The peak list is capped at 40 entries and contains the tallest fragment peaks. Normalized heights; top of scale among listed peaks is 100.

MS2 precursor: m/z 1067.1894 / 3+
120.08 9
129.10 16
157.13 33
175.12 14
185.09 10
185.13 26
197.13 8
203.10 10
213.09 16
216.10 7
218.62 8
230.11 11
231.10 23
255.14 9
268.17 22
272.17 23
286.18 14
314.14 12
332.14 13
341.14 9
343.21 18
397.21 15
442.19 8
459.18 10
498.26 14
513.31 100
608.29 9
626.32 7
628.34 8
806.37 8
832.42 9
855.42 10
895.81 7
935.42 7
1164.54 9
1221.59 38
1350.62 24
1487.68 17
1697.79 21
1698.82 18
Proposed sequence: ALTETQSSLLGGENTPLHEGGSSTGFDGIAPR
Probability: 0.90
Calculated mass: 3198.5429 Da | Precursor mass error: +1.1 ppm | Cleavages seen: 11 of 31 | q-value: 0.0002
Ions assigned: 175.12 = y1; 272.17 = y2; 343.21 = y3; 513.31 = y5; 628.34 = y6; 832.42 = y8; 1221.59 = y13; 1350.62 = y14; 1487.68 = y15; 185.13 = b2; 286.18 = b3; 255.14 = y2-NH3; 268.17 = b3-H2O; 397.21 = b4-H2O; 498.26 = b5-H2O; 626.32 = b6-H2O; 157.13 = a2; 203.10 = internal-TE-CO; 213.09 = internal-TE-H2O; 216.10 = internal-QS; 230.11 = internal-TQ; 231.10 = internal-TE; 314.14 = internal-TET-H2O; 332.14 = internal-TET; 120.08 = F immonium

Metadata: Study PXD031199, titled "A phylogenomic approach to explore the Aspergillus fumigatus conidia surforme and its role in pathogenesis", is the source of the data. Experimental condition: material: conidial surface peptides (trypsin shaving); medium: potato dextrose agar. For digestion, trypsin was used. Acquisition instrument: Q Exactive HF.